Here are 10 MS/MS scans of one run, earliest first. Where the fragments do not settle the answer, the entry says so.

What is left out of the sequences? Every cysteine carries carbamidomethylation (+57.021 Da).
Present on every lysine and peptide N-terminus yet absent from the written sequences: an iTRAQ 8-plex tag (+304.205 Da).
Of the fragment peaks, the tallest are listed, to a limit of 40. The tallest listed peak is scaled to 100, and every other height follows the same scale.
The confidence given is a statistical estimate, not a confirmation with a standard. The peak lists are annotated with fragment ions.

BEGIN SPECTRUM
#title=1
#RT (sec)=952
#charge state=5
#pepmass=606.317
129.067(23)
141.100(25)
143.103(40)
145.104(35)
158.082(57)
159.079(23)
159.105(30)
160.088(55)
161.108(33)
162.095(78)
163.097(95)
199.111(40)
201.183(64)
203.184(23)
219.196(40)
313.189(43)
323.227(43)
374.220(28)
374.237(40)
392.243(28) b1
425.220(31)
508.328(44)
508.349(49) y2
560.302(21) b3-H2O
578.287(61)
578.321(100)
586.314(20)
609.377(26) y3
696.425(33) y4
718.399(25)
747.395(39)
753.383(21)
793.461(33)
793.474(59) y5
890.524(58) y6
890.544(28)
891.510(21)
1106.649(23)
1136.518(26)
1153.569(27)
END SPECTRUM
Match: SEGPAPEEGARPAAAGEQQPPSTGK, 0.90
Elemental formula: C114[13C]14H207N37[15N]2O45 | Matched intensity: 17% | Stretches of unproven order: E2-Q19, G24-K25

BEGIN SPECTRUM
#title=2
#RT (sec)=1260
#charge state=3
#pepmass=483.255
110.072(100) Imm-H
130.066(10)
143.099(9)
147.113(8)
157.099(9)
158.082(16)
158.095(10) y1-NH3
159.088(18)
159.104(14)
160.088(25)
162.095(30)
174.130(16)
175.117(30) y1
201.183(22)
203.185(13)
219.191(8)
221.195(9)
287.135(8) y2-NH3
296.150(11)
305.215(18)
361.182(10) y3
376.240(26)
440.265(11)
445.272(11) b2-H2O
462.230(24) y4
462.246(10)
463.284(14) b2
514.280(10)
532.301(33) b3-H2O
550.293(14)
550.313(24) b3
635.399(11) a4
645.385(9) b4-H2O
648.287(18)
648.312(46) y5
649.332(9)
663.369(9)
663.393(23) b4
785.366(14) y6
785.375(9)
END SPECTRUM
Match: ASSLHWTGER, 0.99
Elemental formula: C56[13C]7H98N19[15N]O19 | Matched intensity: 51% | Stretches of unproven order: A1-S2, G8-E9

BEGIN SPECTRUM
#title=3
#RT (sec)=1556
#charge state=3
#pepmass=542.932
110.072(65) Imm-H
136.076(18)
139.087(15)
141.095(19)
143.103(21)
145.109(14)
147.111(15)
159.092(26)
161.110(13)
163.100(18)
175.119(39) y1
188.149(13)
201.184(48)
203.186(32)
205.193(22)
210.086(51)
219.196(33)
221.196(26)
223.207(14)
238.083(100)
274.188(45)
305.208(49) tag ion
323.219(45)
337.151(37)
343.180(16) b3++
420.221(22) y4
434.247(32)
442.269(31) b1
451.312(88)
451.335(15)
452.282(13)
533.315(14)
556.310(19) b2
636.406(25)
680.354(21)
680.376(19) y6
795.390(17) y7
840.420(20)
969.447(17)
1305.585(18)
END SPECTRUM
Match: HNEFDFISGTR, 0.90
Elemental formula: C65[13C]7H107N20[15N]O22 | Matched intensity: 24% | Stretches of unproven order: F6-I7, S8-T10

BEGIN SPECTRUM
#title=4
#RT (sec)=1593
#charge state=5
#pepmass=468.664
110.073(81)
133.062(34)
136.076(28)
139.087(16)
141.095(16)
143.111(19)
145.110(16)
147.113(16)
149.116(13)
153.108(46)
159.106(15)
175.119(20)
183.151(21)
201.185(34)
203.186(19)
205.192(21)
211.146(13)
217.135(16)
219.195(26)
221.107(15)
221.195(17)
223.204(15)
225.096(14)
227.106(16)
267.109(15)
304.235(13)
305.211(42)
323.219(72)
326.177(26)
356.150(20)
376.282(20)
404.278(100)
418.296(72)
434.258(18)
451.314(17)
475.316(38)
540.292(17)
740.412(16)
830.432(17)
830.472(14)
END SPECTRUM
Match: unidentified

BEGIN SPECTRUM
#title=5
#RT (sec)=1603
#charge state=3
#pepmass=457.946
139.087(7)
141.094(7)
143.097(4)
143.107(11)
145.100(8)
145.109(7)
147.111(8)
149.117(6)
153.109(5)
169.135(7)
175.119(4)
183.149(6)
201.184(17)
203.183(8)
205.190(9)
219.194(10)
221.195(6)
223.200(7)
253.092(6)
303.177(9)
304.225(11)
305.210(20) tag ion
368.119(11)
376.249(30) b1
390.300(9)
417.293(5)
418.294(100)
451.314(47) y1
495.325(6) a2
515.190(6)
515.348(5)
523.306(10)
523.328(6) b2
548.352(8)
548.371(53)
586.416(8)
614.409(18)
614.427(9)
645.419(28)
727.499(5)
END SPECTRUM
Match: AFMGPLK, 0.85
Elemental formula: C50[13C]14H106N14[15N]2O14S | Matched intensity: 20% | Stretches of unproven order: M3-L6

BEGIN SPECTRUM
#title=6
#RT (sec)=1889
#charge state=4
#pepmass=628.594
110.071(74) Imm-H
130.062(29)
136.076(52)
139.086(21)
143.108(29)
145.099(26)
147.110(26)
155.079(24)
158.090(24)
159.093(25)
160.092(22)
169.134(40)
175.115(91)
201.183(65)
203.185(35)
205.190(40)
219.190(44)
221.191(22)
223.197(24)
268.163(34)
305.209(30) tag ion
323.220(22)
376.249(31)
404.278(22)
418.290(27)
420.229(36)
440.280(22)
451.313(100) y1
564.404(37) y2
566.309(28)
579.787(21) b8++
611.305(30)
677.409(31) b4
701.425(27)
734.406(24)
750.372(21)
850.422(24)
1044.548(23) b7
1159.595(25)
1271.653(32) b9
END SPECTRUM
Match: GAMLTHENIVANSSAFLK, 0.90
Elemental formula: C97[13C]14H183N29[15N]2O32S | Matched intensity: 26% | Stretches of unproven order: G1-L4, T5-E7, V10-F16

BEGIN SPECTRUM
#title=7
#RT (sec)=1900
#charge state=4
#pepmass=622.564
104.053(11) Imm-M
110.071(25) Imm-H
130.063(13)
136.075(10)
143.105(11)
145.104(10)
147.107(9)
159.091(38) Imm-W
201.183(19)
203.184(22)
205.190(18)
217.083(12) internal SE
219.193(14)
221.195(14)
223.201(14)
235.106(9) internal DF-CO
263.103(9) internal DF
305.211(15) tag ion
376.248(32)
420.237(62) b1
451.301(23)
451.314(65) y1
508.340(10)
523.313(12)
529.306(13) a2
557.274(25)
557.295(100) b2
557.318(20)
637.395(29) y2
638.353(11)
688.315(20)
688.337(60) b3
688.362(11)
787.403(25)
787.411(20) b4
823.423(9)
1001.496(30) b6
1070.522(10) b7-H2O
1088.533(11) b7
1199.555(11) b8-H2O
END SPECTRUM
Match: DHMVVDSELDFGNSWK, 0.99
Elemental formula: C96[13C]14H167N27[15N]2O34S | Matched intensity: 60% | Stretches of unproven order: V5-D6, E8-S14

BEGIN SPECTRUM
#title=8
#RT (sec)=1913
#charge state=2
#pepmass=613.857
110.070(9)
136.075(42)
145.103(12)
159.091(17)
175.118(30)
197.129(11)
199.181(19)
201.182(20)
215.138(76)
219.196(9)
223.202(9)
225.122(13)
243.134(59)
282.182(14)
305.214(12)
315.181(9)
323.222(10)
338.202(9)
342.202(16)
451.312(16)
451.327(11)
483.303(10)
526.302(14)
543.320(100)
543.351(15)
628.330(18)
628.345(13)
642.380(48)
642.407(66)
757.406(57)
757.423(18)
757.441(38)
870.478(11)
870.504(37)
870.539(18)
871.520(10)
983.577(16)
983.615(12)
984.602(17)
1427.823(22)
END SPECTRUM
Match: unidentified

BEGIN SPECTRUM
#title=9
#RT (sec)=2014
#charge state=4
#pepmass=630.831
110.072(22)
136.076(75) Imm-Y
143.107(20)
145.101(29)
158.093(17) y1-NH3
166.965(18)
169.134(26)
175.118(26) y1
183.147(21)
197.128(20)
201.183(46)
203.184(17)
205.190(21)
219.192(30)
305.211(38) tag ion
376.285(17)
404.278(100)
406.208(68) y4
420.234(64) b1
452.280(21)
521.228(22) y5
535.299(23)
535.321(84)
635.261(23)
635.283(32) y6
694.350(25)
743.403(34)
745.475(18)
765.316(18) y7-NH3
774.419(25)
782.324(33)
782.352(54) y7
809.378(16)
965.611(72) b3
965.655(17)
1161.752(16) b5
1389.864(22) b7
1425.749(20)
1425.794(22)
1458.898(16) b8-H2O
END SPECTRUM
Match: DLKPVLDSYVFNDGSSR, 0.90
Elemental formula: C98[13C]14H178N28[15N]2O35 | Matched intensity: 42% | Stretches of unproven order: L2-K3, P4-V5, L6-D7, S8-V10, G14-S16

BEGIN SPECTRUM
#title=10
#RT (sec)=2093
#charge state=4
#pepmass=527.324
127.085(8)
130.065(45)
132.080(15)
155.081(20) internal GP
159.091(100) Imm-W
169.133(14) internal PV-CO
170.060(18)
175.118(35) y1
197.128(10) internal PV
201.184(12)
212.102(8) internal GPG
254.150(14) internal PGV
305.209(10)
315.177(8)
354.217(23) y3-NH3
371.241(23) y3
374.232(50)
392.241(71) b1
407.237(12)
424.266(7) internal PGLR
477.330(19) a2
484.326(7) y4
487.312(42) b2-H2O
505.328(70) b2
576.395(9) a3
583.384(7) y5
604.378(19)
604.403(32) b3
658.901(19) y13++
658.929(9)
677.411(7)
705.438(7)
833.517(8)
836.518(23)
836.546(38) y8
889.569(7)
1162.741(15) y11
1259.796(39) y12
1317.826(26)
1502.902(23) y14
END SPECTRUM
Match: SLVWGPGLRPGVVLPVR, 0.99
Elemental formula: C92[13C]7H164N27[15N]O22 | Matched intensity: 69% | Stretches of unproven order: G7-R9, P10-V12, P15-V16

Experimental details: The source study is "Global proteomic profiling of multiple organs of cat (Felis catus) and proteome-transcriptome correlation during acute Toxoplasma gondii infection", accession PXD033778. The sample was taken from Felis catus. Experimental condition: time: 7 days post-infection. Proteins were digested with trypsin. The spectra were recorded on TripleTOF 5600.